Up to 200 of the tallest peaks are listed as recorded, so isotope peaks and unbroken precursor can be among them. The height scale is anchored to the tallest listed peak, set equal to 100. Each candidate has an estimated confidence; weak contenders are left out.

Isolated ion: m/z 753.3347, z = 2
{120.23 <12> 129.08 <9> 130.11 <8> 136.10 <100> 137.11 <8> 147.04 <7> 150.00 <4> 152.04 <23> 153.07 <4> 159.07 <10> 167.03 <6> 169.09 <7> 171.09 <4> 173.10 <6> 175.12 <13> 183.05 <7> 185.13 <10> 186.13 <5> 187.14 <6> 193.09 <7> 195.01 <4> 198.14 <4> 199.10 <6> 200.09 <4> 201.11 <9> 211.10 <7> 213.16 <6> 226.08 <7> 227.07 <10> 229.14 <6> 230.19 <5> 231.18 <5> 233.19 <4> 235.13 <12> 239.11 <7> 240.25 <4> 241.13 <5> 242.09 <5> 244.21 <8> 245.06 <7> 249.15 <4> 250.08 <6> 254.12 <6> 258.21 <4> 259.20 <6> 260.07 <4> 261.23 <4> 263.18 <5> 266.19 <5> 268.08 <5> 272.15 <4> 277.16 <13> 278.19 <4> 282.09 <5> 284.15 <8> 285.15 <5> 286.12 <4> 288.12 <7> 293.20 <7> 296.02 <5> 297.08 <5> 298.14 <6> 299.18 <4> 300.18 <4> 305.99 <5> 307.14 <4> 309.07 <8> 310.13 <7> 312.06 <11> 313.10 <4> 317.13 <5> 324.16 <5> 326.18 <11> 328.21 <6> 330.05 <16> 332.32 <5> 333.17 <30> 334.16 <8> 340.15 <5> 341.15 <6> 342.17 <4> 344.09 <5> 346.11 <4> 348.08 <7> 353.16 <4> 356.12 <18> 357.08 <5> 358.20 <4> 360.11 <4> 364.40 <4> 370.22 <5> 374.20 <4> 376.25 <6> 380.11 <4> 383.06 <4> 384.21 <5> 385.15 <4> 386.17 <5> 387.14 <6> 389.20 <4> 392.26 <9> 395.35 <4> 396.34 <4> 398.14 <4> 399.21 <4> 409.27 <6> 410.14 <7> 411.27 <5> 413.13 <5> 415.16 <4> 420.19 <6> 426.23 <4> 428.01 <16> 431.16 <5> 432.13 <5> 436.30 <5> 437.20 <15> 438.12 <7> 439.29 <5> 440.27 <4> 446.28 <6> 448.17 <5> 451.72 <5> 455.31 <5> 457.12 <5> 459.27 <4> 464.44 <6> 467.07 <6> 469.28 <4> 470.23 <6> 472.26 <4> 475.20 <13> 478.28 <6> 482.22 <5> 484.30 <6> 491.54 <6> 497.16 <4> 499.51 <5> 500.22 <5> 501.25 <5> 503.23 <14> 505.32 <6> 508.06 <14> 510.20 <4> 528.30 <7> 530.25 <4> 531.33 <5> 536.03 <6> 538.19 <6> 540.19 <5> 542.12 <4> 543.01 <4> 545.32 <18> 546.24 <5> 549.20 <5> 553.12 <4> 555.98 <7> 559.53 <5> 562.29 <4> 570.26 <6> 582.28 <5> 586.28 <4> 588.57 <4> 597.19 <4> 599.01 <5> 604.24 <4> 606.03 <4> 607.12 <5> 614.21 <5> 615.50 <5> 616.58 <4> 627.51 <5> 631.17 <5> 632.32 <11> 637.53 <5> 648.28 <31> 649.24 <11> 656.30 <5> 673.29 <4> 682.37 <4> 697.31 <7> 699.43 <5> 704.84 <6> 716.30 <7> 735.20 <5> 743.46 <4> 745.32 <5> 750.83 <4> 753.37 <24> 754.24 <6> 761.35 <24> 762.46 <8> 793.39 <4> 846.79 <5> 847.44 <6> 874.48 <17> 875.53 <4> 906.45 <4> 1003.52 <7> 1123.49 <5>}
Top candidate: (pyro)-QEDFELLCPDGTR
Confidence: confident, 99%
PTMs: cyclisation to pyroglutamate on the N-terminus
Explained intensity: 19%
Bond coverage: 10 of 12
Observed mass: 1504.655 Da
Stretches of unproven order: Q1-E2, G11-T12
What each peak is: 648.28 y6+ | 333.17 y3+ | 761.35 y7+ | 356.12 b3+ | 545.32 y5+ | 874.48 y8+ | 503.23 b4+ | 475.20 a4+ | 175.12 y1+ | 120.23 imm. F | 649.24 y6+ 13C | 632.32 b5+ | 762.46 y7+ 13C | 1003.52 y9+ | 448.17 y4+ | 546.24 y5+ 13C | 745.32 b6+ | 357.08 b3+ 13C | 241.13 b2+ | 614.21 b5-H2O+ | 875.53 y8+ 13C | 604.24 a5+

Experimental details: organism=Mus musculus. Instrument for these spectra: Orbitrap Fusion Lumos. Fragment tolerance: 0.5 m/z.